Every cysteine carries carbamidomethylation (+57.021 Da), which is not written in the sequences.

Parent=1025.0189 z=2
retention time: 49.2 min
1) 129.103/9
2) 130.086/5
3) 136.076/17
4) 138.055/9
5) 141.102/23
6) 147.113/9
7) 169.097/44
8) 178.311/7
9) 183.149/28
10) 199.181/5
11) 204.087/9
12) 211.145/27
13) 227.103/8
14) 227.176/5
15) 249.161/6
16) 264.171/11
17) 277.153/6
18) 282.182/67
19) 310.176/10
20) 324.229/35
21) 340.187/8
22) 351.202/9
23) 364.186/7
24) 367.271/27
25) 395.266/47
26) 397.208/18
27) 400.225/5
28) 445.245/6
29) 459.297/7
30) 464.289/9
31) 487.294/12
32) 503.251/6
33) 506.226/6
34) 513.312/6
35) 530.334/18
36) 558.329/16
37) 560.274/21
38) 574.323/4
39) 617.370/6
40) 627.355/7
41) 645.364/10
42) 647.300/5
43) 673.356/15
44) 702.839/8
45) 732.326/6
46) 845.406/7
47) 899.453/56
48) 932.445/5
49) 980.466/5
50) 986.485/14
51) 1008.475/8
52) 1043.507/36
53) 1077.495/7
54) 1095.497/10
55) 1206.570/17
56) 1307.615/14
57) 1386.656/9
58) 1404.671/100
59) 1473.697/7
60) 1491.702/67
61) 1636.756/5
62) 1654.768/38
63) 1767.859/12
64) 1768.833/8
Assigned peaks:
* 147.113 = y1
* 310.176 = y2
* 397.208 = y3
* 560.274 = y4
* 673.356 = y5
* 899.453 = y7
* 986.485 = y8
* 1043.507 = y9
* 1206.570 = y10
* 1307.615 = y11
* 1404.671 = y12
* 702.839 = y12(2+)
* 1491.702 = y13
* 1654.768 = y14
* 1767.859 = y15
* 169.097 = b2
* 282.182 = b3
* 395.266 = b4
* 558.329 = b5
* 645.364 = b6
* 129.103 = y1-18
* 130.086 = y1-17
* 1386.656 = y12-18
* 1473.697 = y13-18
* 1636.756 = y14-18
* 264.171 = b3-18
* 627.355 = b6-18
* 141.102 = a2
* 367.271 = a4
* 530.334 = a5
* 617.370 = a6
* 183.149 = internal-PI-28
* 199.181 = internal-IL-28
* 211.145 = internal-PI
* 227.103 = internal-PE
* 227.176 = internal-IL
* 249.161 = internal-LY-28
* 277.153 = internal-LY
* 324.229 = internal-PIL
* 340.187 = internal-PEL
* 364.186 = internal-LYS
* 487.294 = internal-PILY
* 503.251 = internal-PELY
* 506.226 = internal-PTYGS
* 574.323 = internal-PILYS
* 136.076 = immonium Y
Assignment: APILYSPTYGSPELYSYK (confidence 99%)
PTMs: none
Theoretical neutral mass: 2048.0143 Da
Error: +4.4 ppm
Share of listed intensity explained: 88%
Cleavages seen: 15 of 17
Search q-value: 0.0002

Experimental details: Digestion enzyme: trypsin. MS/MS on Orbitrap Fusion Lumos, fragmentation by HCD.